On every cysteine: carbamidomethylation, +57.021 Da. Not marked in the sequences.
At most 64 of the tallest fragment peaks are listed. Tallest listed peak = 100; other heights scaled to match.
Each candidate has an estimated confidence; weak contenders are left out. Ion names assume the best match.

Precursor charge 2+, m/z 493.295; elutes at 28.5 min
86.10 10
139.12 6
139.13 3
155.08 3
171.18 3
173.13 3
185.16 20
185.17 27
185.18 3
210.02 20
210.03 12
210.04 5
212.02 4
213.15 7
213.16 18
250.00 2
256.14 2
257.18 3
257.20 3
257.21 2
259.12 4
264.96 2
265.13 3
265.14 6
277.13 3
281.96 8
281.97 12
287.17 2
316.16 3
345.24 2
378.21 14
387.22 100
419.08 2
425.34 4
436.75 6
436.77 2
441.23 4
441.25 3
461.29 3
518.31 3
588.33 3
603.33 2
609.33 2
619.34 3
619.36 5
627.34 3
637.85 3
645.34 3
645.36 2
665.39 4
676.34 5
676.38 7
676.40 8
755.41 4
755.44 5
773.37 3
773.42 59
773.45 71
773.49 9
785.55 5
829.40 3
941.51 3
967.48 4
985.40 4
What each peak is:
461.29	y3 +KWK
518.31	y4 +G
619.36	y5 +T
676.38	y6 +G
773.42	y7 +P
387.22	y7^2
436.75	y8^2 +V
213.16	b2 +IV
316.16	y2-NH3
755.41	y7-H2O
378.21	y7-H2O^2
185.17	a2
287.17	int. TGK
441.25	int. PGTGK
86.10	imm. L/I
Top candidate: IVPGTGKWK
Match probability: 0.99
Competing matches: n/a
Modified residues: none
Protein match: Small ribosomal subunit protein uS9 (rpsI, A0A927GNM4)
Residues: 65-73
Neutral mass: 984.575 Da

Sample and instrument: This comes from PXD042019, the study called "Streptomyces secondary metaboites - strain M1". Organism(s): Streptomyces globisporus. Sample details: strain: M1 (rhizosphere isolate); material: mycelium (intracellular proteins); time: 3 days; extract: tryptic/Lys-C peptides of TCA-precipitated protein. Enzymatic digestion was performed using trypsin. Instrument | TripleTOF 5600.